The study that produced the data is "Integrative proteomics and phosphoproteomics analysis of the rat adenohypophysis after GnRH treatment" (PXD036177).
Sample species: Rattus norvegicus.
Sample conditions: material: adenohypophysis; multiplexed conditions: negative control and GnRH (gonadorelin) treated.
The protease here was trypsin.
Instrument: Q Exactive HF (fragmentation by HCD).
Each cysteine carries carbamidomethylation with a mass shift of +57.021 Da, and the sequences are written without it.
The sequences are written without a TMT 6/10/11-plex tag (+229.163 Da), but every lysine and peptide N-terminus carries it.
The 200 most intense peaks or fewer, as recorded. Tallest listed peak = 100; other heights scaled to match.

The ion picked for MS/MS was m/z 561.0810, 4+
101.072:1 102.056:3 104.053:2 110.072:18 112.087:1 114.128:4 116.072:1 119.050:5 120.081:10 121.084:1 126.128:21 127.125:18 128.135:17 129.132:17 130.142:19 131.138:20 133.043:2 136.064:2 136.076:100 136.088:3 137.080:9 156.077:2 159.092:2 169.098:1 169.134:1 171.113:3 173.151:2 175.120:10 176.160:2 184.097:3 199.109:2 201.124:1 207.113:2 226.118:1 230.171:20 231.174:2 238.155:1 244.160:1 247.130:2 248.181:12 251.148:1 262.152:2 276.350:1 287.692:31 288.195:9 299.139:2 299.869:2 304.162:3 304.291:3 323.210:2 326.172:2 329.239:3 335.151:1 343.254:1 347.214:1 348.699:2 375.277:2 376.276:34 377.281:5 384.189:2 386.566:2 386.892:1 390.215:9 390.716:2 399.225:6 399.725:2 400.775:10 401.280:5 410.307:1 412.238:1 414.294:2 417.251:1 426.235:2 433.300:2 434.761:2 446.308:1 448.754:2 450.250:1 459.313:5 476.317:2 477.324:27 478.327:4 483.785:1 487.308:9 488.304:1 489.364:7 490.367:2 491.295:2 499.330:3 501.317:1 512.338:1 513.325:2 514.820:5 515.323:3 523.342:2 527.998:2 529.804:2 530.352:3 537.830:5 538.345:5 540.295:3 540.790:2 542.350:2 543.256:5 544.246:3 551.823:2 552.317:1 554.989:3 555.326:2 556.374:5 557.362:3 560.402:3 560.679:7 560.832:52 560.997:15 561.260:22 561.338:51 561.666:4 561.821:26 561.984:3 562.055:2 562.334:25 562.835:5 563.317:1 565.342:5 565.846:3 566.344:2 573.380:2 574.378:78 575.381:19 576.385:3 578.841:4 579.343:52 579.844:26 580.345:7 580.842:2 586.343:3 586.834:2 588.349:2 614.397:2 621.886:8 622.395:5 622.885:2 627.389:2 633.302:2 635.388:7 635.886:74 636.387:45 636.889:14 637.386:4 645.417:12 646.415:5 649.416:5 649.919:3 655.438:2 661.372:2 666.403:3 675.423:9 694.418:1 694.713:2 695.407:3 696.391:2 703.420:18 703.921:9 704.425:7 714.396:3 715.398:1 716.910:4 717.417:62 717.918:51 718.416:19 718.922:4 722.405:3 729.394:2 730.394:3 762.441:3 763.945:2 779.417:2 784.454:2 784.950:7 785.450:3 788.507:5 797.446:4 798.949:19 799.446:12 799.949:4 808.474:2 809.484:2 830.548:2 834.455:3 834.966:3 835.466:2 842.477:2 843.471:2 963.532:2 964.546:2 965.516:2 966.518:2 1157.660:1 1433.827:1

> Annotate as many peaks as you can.
y1+ +K 376.276
y2+ +T 477.324
y3+ +P 574.378
y3++ 287.692
y4+ +A 645.417
y4++ 323.210
y5+ +Y 808.474
b1+ +V 329.239
b3++ +NK 400.775
b5++ +PM 514.820
b6++ +E 579.343
b7++ +L 635.886
b8+ +Y 1433.827
b8++ 717.417
b9++ +Y 798.949
y2-H2O+ 459.313
internal-AP 169.098
internal-PT-CO 171.113
internal-PT 199.109
internal-KPME 715.398
imm. E 102.056
imm. M 104.053
imm. Y 136.076
whole tag 230.171
reporter ion 126.128
reporter ion 127.125
reporter ion 128.135
reporter ion 129.132
reporter ion 130.142
reporter ion 131.138
imm. Y M+1 137.080
whole tag M+1 231.174
y3++ M+1 288.195
y1+ M+1 377.281
b3++ M+1 401.280
y2+ M+1 478.327
b5++ M+1 515.323
y3+ M+1 575.381
y3+ M+2 576.385
b6++ M+1 579.844
b6++ M+2 580.345
b6++ M+3 580.842
b7++ M+1 636.387
b7++ M+2 636.889
b7++ M+3 637.386
y4+ M+1 646.415
b8++ M+1 717.918
b8++ M+2 718.416
b8++ M+3 718.922
b9++ M+1 799.446
b9++ M+2 799.949
y5+ M+1 809.484

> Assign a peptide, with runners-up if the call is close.
VNKPMELYYAPTK
Confidence: confident

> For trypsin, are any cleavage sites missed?
No, none.

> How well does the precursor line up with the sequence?
Against the calculated m/z of 561.0785, the error is +4.5 ppm.